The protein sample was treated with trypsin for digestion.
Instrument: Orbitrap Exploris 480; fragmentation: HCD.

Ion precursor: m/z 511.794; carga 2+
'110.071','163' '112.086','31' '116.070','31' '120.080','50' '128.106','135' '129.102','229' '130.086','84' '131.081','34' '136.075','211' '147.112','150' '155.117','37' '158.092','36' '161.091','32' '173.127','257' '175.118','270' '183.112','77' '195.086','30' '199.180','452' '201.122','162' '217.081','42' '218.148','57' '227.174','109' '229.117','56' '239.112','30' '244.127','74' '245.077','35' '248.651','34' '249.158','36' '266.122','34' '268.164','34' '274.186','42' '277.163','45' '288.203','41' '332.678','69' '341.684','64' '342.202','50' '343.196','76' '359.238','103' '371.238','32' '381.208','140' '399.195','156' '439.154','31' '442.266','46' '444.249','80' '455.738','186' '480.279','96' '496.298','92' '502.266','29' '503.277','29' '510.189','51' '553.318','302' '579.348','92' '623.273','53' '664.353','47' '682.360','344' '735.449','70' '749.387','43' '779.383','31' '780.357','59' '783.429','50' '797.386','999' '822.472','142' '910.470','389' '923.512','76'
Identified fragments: y1-H2O 129.102; y1-NH3 130.086; imm. Y 136.075; y1 147.112; a2 173.127; b2-H2O 183.112; b2 201.122; y2 218.148; internal-SGV 244.127; internal-SGVV 343.196; y3 381.208; b5 444.249; y4 480.279; p-NH3^2+ 503.277; y5 579.348; y7 735.449; y8 822.472; y9 923.512
Best hit: VTSGVVVYAK
Est. probability: 99%
PTMs: none
Calculated mass: 1021.5808 Da
Bonds covered: 8 of 9
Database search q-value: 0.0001
Neutral mass: 1021.573 Da
Order taken from the database: G4-V5